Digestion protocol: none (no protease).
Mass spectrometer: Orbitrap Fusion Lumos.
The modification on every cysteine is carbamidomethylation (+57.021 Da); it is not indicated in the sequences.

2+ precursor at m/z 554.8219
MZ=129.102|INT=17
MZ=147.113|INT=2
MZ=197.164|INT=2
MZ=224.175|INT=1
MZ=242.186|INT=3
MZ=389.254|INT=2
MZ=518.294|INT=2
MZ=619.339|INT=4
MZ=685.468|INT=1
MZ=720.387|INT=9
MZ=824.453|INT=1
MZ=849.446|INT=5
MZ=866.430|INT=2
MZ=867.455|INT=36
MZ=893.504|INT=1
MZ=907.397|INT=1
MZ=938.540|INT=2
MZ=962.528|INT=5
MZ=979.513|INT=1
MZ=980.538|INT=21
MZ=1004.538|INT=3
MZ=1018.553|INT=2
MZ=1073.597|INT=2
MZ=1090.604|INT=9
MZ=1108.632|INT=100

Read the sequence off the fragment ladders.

Charge 2+ and m/z 554.8219 put the neutral mass of the precursor at 1107.629 Da.

For the y series, read from the C-terminus and start from water plus a proton (19.018):
y1 147.113: +128.095 = K
y ion 518.294: +371.181 = residues not identified by this step
y ion 619.339: +101.045 = T
y ion 720.387: +101.048 = T
y ion 867.455: +147.068 = F
y ion 980.538: +113.083 = L/I
The gap from the last y ion to the whole peptide (MH+) is 128.10, which corresponds to K

Reading the b ions from the N-terminus, with a proton (1.007) as the start:
b2 242.186: +241.179 = a gap that may be K + L/I (this step gives no order)
b3 389.254: +147.068 = F
b ion 849.446: +460.192 = residues not identified by this step
b ion 962.528: +113.082 = L/I
Step from the last b ion to MH+ less water: 128.10 = K

Across the two ladders, b 849.446 to the complement of y 518.294: 258.10 = perhaps E + E

The steps fix KLFTT<258.10>LK, where a mass stands for residues that they leave open. L stands for leucine or isoleucine, which have the same mass.

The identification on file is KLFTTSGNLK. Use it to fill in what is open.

258.10 Da is SGN, whose residues add up to 258.096.
The whole peptide comes to 1107.629 Da, against 1107.629 measured.

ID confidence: 99%
Peak assignments:
ion	m/z
y1-H2O	129.102
y1	147.113
b2-H2O	224.175
b2	242.186
b3	389.254
y5	518.294
y6	619.339
y7	720.387
b8	849.446
y8	867.455
b9	962.528
y9	980.538
prec	1108.632